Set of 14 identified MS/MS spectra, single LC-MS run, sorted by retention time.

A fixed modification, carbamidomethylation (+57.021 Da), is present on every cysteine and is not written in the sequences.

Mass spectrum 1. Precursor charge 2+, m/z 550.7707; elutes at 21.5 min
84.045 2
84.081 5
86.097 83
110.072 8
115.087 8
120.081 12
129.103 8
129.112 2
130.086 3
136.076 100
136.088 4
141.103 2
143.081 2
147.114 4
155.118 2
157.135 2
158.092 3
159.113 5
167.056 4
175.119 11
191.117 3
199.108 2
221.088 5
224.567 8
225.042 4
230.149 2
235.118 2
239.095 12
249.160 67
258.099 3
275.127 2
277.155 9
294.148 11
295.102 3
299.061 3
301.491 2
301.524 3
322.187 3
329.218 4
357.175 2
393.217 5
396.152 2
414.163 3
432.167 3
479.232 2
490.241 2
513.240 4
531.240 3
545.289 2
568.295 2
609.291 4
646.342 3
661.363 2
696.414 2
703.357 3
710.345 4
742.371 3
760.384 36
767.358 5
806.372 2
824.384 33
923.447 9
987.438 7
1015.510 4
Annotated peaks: y1 +K = 147.114 | y2 +M[Oxidation] = 294.148 | y3 +V = 393.217 | y5 +SE = 609.291 | y6 +T = 710.345 | y7 +G = 767.358 | y8 +G = 824.384 | y9 +Y = 987.438 | b2 +IY = 277.155 | y1-H2O = 129.103 | y1-NH3 = 130.086 | y2-CH4SO = 230.149 | y3-CH4SO = 329.218 | y6-CH4SO = 646.342 | y8-CH4SO = 760.384 | y8-H2O = 806.372 | y9-CH4SO = 923.447 | a2 = 249.160 | imm(E-H2O) = 84.045 | imm(K-NH3) = 84.081 | imm(L/I) = 86.097 | imm(Y) = 136.076
Hits:
  IYGGTSEVM[Oxidation]K (confidence 0.99)

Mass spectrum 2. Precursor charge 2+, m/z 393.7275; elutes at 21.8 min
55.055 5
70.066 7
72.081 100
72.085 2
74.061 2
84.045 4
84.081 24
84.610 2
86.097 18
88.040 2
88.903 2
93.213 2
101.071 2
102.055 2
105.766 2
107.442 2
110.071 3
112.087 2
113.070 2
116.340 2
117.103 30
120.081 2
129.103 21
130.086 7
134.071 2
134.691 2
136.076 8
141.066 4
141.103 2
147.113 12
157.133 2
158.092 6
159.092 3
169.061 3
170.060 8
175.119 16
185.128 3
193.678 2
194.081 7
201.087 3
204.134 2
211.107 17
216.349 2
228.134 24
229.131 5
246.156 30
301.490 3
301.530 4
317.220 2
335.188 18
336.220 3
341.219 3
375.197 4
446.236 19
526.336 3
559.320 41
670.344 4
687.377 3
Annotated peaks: y1 +R = 175.119 | y2 +A = 246.156 | y3 +E = 375.197 | y4 +A = 446.236 | y5 +L = 559.320 | y6 +Q = 687.377 | b2 +VQ = 228.134 | b3 +L = 341.219 | y1-NH3 = 158.092 | y2-NH3 = 229.131 | y6-H2O^2 = 335.188 | b2-NH3 = 211.107 | int. LA-CO = 157.133 | int. LA = 185.128 | int. AE = 201.087 | imm(V) = 72.081 | imm(E-H2O) = 84.045 | imm(L/I) = 86.097 | imm(Q) = 101.071 | imm(E) = 102.055 | imm(R-NH3) = 112.087
Hits:
  VQLAEAR (confidence 0.99)

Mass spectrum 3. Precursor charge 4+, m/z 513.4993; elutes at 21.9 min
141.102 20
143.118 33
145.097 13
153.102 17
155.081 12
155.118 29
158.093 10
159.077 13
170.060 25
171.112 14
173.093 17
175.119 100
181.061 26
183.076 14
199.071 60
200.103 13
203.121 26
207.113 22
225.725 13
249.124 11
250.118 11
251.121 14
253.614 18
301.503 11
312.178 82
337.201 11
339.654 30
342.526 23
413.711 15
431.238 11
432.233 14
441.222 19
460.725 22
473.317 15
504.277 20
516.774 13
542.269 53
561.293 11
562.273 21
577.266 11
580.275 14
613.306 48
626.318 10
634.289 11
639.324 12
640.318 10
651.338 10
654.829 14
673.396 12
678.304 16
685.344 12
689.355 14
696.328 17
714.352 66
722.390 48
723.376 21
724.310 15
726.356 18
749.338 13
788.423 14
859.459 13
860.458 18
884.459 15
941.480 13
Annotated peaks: y1 +R = 175.119 | y2 +H = 312.178 | y3 +E = 441.222 | y4 +T = 542.269 | y5 +A = 613.306 | y6 +T = 714.352 | y8 +GL = 884.459 | y9 +G = 941.480 | y1-NH3 = 158.093 | b5-H2O^2 = 253.614 | b7-H2O = 678.304 | b7-H2O^2 = 339.654 | b8-H2O = 749.338
Hits:
  PMGHTATAQAGSGGLTATEHR (confidence 0.90)

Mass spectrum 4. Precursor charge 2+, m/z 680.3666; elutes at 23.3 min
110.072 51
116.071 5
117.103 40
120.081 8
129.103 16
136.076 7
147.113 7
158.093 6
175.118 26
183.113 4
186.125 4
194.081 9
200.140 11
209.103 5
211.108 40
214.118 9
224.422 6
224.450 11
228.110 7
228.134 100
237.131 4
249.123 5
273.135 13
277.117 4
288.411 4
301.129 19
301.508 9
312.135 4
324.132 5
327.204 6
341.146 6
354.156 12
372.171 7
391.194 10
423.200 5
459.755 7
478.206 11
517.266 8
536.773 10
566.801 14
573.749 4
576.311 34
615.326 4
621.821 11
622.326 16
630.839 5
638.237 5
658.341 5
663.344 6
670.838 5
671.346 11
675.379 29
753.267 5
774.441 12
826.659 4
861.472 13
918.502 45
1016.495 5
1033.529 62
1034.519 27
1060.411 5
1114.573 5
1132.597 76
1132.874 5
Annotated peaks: y1 +R = 175.118 | y3 +SE = 391.194 | y5 +GK = 576.311 | y6 +V = 675.379 | y7 +V = 774.441 | y8 +S = 861.472 | y9 +G = 918.502 | y9^2 = 459.755 | y10 +D = 1033.529 | y10^2 = 517.266 | y11 +V = 1132.597 | y11^2 = 566.801 | b2 +VQ = 228.134 | b3 +V = 327.204 | y1-NH3 = 158.093 | y10-NH3 = 1016.495 | y12-H2O^2 = 621.821 | b2-NH3 = 211.108 | a2 = 200.140 | int. GK = 186.125 | y12-H2O^2 isotope = 622.326
Hits:
  VQVDGSVVGKSER (confidence 0.99)

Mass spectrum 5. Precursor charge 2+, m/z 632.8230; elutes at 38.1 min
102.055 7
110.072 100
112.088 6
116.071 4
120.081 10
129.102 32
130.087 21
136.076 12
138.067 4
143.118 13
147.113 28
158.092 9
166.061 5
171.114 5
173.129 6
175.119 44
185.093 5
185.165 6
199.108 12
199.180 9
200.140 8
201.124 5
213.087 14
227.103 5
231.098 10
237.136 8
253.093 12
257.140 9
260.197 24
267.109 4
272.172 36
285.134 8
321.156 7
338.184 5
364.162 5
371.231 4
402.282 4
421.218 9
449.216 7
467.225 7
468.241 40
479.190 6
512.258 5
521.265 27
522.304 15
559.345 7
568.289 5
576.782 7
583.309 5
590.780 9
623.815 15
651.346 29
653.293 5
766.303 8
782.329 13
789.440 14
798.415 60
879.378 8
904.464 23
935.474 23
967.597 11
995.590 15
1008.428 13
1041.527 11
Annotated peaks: y1 +R = 175.119 | y2 +Y = 338.184 | y4 +AI = 522.304 | y5 +E = 651.346 | y6 +F = 798.415 | y7 +H = 935.474 | y7^2 = 468.241 | b2 +ET = 231.098 | b4 +VH = 467.225 | y1-NH3 = 158.092 | y2-NH3 = 321.156 | b2-H2O = 213.087 | b4-H2O = 449.216 | a1 = 102.055 | precursor-H2O^2 = 623.815 | int. TV-CO = 173.129 | int. TV = 201.124 | int. VH = 237.136 | int. HF-CO = 257.140 | int. HF = 285.134 | imm(H) = 110.072 | imm(R-NH3) = 112.088 | imm(F) = 120.081 | imm(Y) = 136.076
Hits:
  ETVHFEAIYR (confidence 0.99)

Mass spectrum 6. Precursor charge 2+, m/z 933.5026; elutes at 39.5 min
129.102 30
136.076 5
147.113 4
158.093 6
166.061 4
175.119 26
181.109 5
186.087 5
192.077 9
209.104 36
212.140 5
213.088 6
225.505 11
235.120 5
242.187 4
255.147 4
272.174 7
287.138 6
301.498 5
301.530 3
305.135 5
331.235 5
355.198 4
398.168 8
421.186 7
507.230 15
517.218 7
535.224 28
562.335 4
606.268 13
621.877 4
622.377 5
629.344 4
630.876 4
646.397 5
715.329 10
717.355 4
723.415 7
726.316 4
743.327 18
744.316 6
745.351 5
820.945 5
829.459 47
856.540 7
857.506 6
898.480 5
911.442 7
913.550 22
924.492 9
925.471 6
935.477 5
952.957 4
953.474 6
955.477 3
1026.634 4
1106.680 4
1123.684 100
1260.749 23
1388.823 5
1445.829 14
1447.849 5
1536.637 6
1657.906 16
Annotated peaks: y1 +R = 175.119 | y6 = 646.397 | y8 +PI = 856.540 | y9 +G = 913.550 | y10 +I = 1026.634 | y11 +P = 1123.684 | y12 +H = 1260.749 | y12^2 = 630.876 | y13 +Q = 1388.823 | y14 +G = 1445.829 | y14^2 = 723.415 | y16 +PD = 1657.906 | y16^2 = 829.459 | b2 +AH = 209.104 | b4 +PD = 421.186 | b6 +GQ = 606.268 | b7 +H = 743.327 | b9 +PI = 953.474 | y1-NH3 = 158.093 | y12-H2O^2 = 621.877 | y16-NH3^2 = 820.945 | a2 = 181.109 | a7 = 715.329 | a9 = 925.471 | precursor-H2O^2 = 924.492 | int. GQ = 186.087 | int. PD = 213.088 | int. HP = 235.120 | int. PDGQ = 398.168 | y12-H2O^2 isotope = 622.377
Hits:
  AHPDGQHPIGPITSGILR (confidence 0.99)

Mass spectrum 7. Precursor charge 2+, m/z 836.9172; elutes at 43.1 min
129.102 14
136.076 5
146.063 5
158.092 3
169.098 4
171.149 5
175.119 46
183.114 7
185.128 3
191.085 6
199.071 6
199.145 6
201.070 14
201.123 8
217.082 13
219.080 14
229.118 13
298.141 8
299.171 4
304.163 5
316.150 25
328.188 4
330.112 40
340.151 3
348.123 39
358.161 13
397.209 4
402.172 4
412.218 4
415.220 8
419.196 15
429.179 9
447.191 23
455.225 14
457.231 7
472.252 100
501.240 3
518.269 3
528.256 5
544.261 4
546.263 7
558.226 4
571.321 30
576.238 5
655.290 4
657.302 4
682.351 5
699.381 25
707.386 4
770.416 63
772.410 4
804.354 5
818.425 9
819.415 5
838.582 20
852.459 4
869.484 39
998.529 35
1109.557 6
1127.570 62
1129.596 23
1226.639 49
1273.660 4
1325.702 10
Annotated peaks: y1 +R = 175.119 | y2 +E = 304.163 | y4 +PA = 472.252 | y5 +V = 571.321 | y6 +Q = 699.381 | y7 +A = 770.416 | y8 +V = 869.484 | y9 +E = 998.529 | y10 +E = 1127.570 | y11 +V = 1226.639 | y12 +V = 1325.702 | b2 +MS = 219.080 | b3 +E = 348.123 | b4 +V = 447.191 | b5 +V = 546.263 | y1-NH3 = 158.092 | y4-NH3 = 455.225 | y6-NH3 = 682.351 | y8-NH3 = 852.459 | y10-H2O = 1109.557 | b2-H2O = 201.070 | b3-H2O = 330.112 | b4-H2O = 429.179 | a2 = 191.085 | a4 = 419.196 | a5 = 518.269 | int. PA = 169.098 | int. VV-CO = 171.149 | int. SE-H2O = 199.071 | int. VV = 199.145 | int. EV-CO = 201.123 | int. SE = 217.082 | int. EV = 229.118 | int. PAE = 298.141 | int. VAQ = 299.171 | int. SEV = 316.150 | int. EVV = 328.188 | int. VEE-H2O = 340.151 | int. VEE = 358.161 | int. VPAE = 397.209 | int. SEVV = 415.220 | int. EVVE = 457.231
Hits:
  MSEVVEEVAQVPAER (confidence 0.99)

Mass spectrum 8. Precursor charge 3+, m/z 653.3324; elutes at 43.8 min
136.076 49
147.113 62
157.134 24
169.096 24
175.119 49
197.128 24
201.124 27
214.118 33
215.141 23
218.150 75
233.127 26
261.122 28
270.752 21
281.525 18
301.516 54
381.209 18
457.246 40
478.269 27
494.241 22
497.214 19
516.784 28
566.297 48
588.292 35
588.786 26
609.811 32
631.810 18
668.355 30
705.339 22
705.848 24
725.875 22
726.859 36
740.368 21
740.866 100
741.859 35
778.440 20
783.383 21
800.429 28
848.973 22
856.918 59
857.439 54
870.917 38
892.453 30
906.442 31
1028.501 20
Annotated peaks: y1 +K = 147.113 | y2 +A = 218.150 | y3 +Y = 381.209 | y4 +P = 478.269 | b10^2 = 588.292 | b11^2 +S = 631.810 | b12^2 +F = 705.339 | b13^2 +A = 740.866 | b15^2 +PY = 870.917 | b16^2 +A = 906.442 | y2-NH3 = 201.124 | imm(Y) = 136.076
Hits:
  FDDRVTGRLDSFAPYAK (confidence 0.90)

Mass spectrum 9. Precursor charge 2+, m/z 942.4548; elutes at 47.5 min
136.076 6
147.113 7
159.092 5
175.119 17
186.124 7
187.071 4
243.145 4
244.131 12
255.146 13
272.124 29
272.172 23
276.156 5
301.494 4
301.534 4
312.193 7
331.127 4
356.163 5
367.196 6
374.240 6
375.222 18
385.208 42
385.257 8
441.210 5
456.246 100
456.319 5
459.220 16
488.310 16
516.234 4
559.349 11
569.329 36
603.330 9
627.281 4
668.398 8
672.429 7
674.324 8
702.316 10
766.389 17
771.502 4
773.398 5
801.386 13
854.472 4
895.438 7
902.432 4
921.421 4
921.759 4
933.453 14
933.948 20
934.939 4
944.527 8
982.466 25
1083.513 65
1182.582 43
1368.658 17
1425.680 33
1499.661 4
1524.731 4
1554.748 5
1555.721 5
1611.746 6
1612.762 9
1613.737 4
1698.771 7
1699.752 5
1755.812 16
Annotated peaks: y1 +R = 175.119 | y2 +P = 272.172 | y3 +L = 385.257 | y5 +SM = 603.330 | y6 +Y = 766.389 | y7 +E = 895.438 | y8 +S = 982.466 | y9 +T = 1083.513 | y10 +V = 1182.582 | y11 +W = 1368.658 | y12 +G = 1425.680 | y13 +E = 1554.748 | y14 +G = 1611.746 | y15 +S = 1698.771 | y16 +G = 1755.812 | b2 +KG = 186.124 | b5 +SGE = 459.220 | b6 +G = 516.234 | b7 +W = 702.316 | b8 +V = 801.386 | b9 +T = 902.432 | b14 = 1499.661 | b15 +L = 1612.762 | b3-H2O = 255.146 | b5-H2O = 441.210 | a7 = 674.324 | a8 = 773.398 | precursor-H2O^2 = 933.453 | precursor-NH3^2 = 933.948 | int. GE = 187.071 | int. GSGE = 331.127 | imm(Y) = 136.076 | imm(W) = 159.092
Hits:
  KGSGEGWVTSEYSMLPR (confidence 0.99)

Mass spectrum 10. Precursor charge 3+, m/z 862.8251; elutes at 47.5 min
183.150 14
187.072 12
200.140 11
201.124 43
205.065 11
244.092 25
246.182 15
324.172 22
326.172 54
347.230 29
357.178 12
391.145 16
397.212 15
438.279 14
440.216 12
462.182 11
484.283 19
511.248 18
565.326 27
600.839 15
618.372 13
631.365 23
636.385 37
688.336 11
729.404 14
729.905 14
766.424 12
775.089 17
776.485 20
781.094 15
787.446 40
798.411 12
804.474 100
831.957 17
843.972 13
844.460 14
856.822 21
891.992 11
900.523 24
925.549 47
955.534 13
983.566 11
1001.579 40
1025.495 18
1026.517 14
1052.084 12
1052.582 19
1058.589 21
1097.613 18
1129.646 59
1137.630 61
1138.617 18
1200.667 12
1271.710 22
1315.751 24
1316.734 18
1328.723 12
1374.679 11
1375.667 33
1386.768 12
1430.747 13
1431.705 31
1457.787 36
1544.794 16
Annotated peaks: y2 +VK = 246.182 | y3 +T = 347.230 | y4 +H = 484.283 | y5 +F = 631.365 | y7 +GV = 787.446 | y8 +L = 900.523 | y9 +T = 1001.579 | y12 +GEK = 1315.751 | y13 +A = 1386.768 | y17^2 = 891.992 | b4 = 438.279 | b6 +PT = 636.385 | b8 +PA = 804.474 | b11 +PLD = 1129.646 | b11^2 = 565.326 | b12 +A = 1200.667 | b12^2 = 600.839 | b13 +A = 1271.710 | b14 +G = 1328.723 | b15 +E = 1457.787 | b15^2 = 729.404 | b17^2 +KT = 843.972 | b21^2 = 1052.084 | y9-H2O = 983.566 | b6-H2O = 618.372 | precursor-H2O^3 = 856.822 | int. DA = 187.072 | int. TV = 201.124 | int. PLD = 326.172 | b15^2 isotope = 729.905 | b21^2 isotope = 1052.582
Hits:
  RPLAPTPAPLDAAGEKTLGVFHTVK (confidence 0.99)

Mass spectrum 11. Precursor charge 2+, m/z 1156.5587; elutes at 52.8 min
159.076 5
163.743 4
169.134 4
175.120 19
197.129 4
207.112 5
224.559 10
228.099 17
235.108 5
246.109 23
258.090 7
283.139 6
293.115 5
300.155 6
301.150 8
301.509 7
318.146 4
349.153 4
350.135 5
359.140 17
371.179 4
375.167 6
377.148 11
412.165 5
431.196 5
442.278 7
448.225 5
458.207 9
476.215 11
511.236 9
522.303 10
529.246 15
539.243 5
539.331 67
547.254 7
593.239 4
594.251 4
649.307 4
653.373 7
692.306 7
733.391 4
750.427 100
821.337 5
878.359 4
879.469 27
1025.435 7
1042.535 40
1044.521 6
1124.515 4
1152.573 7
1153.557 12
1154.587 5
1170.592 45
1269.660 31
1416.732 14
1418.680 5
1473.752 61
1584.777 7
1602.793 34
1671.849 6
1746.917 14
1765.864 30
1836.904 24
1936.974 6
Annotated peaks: y1 +R = 175.120 | y4 +PAV = 442.278 | y5 +P = 539.331 | y6 +N = 653.373 | y7 +P = 750.427 | y8 +E = 879.469 | y9 +Y = 1042.535 | y10 +Q = 1170.592 | y11 +V = 1269.660 | y12 +F = 1416.732 | y13 +G = 1473.752 | y14 +E = 1602.793 | y15 +Y = 1765.864 | y16 +A = 1836.904 | b2 +TG = 159.076 | b3 +S = 246.109 | b4 +M = 377.148 | b5 +V = 476.215 | b6 +A = 547.254 | y5-NH3 = 522.303 | y10-H2O = 1152.573 | y10-NH3 = 1153.557 | y14-H2O = 1584.777 | b3-H2O = 228.099 | b4-H2O = 359.140 | b5-H2O = 458.207 | b6-H2O = 529.246 | b7-H2O = 692.306 | b10-H2O = 1025.435 | b11-H2O = 1124.515 | a4 = 349.153 | a5 = 448.225 | int. AY-CO = 207.112 | int. AY = 235.108 | int. YE = 293.115 | int. SMV = 318.146 | int. YEG = 350.135
Hits:
  TGSMVAYEGFVQYEPNPPAVR (confidence 0.99)

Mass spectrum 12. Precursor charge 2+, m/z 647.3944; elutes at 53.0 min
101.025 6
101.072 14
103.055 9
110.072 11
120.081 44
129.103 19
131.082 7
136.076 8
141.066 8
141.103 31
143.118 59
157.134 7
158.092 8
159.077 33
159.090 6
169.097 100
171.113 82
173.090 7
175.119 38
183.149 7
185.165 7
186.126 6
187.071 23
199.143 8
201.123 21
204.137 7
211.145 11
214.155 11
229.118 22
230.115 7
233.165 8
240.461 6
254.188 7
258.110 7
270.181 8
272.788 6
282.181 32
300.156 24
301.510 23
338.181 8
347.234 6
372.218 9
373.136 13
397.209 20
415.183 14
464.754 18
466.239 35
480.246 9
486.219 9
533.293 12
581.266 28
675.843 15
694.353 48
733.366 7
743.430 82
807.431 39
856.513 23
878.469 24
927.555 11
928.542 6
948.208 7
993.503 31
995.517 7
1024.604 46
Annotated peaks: y5 = 533.293 | y7 +PL = 743.430 | y7^2 = 372.218 | y8 +L = 856.513 | y9 +A = 927.555 | y10 +P = 1024.604 | b2 +AV = 171.113 | b3 +V = 270.181 | y1-H2O = 129.103 | a2 = 143.118 | int. PAL = 282.181 | int. LAD = 300.156 | int. PLAD = 397.209
Hits:
  AVVPALPLADTVK (confidence 0.99)

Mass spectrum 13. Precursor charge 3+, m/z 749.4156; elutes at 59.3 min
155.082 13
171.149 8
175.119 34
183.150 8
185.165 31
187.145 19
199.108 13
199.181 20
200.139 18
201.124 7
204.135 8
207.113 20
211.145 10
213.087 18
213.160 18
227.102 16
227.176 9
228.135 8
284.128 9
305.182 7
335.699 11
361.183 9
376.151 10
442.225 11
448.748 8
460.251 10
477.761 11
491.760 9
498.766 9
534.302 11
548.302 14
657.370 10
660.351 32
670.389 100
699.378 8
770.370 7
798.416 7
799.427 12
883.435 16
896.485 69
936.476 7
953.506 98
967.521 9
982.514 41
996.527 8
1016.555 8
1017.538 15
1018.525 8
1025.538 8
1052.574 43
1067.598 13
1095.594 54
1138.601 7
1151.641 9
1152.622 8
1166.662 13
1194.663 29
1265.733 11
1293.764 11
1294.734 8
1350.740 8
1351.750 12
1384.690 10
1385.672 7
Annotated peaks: y1 +R = 175.119 | y3 +GE = 361.183 | y4 +V = 460.251 | y6 +PL = 670.389 | y6^2 = 335.699 | y7 +E = 799.427 | y8 +P = 896.485 | y8^2 = 448.748 | y9 +G = 953.506 | y10 +V = 1052.574 | y11 +V = 1151.641 | y19^2 = 1017.538 | b2 +VL = 213.160 | b7 = 699.378 | b9 +PW = 982.514 | b9^2 = 491.760 | b10 +L = 1095.594 | b10^2 = 548.302 | b11 +V = 1194.663 | y9-NH3 = 936.476 | a2 = 185.165 | a10 = 1067.598 | a11 = 1166.662 | int. GP = 155.082 | int. PL-CO = 183.150 | int. PE-CO = 199.108 | int. LS = 201.124 | int. PL = 211.145 | int. PE = 227.102
Hits:
  VLSGDRAPWLVVGPEPLVGER (confidence 0.99)

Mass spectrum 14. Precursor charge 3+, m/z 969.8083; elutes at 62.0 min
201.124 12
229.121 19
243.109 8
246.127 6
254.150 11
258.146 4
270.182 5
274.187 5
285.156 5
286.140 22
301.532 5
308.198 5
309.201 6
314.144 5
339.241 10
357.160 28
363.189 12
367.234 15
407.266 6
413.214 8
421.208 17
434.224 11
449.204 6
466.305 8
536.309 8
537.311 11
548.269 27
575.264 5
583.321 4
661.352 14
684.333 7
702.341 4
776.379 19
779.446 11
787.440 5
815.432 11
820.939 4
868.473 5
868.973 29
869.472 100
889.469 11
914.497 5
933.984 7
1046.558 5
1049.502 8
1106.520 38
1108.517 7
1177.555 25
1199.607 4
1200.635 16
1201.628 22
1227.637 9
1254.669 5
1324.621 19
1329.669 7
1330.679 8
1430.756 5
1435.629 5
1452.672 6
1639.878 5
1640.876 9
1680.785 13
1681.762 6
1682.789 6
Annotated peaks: y3 +SEK = 363.189 | y4 +A = 434.224 | y5 +N = 548.269 | y6 +I = 661.352 | y7 +D = 776.379 | y8 +L = 889.469 | y9 +C = 1049.502 | y10 +G = 1106.520 | y11 +A = 1177.555 | y12 +F = 1324.621 | y13 +Q = 1452.672 | y15 +PM = 1680.785 | b2 +VE = 229.121 | b3 +G = 286.140 | b4 +Y = 449.204 | b7 +PVG = 702.341 | b8 +I = 815.432 | b9 +V = 914.497 | b12 +ANQ = 1227.637 | b7-H2O = 684.333 | a2 = 201.124 | a3 = 258.146 | a4 = 421.208 | a8 = 787.440 | int. NQ = 243.109 | int. PVG = 254.150 | int. VGI = 270.182 | int. VAN = 285.156 | int. ANQ = 314.144 | int. QPM = 357.160 | int. PVGI = 367.234 | int. VANQ = 413.214 | int. PVGIV = 466.305 | int. PMQFA = 575.264
Hits:
  VEGYPVGIVANQPMQFAGCLDINASEK (confidence 0.99)

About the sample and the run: Sample source (organism): Streptomyces peucetius subsp. caesius. Protease: trypsin. Fragmentation by HCD; spectra measured on Q Exactive HF.